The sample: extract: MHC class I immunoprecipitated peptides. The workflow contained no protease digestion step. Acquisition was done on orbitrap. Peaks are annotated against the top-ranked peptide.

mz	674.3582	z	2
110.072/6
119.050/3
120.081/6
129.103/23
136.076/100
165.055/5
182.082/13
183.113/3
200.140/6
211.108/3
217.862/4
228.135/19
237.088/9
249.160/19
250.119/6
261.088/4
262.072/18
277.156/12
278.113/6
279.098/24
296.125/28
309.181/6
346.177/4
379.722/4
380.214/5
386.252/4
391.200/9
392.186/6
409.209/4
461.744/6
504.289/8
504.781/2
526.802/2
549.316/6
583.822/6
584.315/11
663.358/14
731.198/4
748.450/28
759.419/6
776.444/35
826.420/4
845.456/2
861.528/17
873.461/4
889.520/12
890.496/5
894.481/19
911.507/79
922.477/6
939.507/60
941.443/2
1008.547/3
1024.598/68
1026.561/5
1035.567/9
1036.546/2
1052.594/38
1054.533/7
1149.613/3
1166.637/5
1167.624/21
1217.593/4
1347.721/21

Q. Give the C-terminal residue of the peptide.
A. Y = tyrosine.

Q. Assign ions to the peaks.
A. 136.08 is immonium Y | 911.51 is a7 | 1024.60 is a8 | 939.51 is b7 | 1052.59 is b8 | 776.44 is b6 | 296.13 is y2 | 748.45 is a6 | 279.10 is y2-NH3 | 249.16 is LY-CO internal | 228.14 is NL internal | 663.36 is b5 | 182.08 is y1 | 277.16 is LY internal | 1035.57 is b8-NH3 | 391.20 is y3-H2O | 922.48 is b7-NH3 | 461.74 is b7-NH3++ | 759.42 is b6-NH3 | 392.19 is y3-NH3 | 583.82 is b9++ | 200.14 is NL-CO internal | 549.32 is b4 | 278.11 is y2-H2O | 380.21 is b6-NH3++ | 1166.64 is b9 | 409.21 is y3 | 386.25 is b3 | 379.72 is b6-H2O++ | 1149.61 is b9-NH3 | 526.80 is b8++

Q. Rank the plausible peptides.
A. RTKYNLYLNY (confident, 99%)

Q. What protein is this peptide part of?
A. Something about silencing protein 10 (UTP3, Q9NQZ2), residues 266 to 275.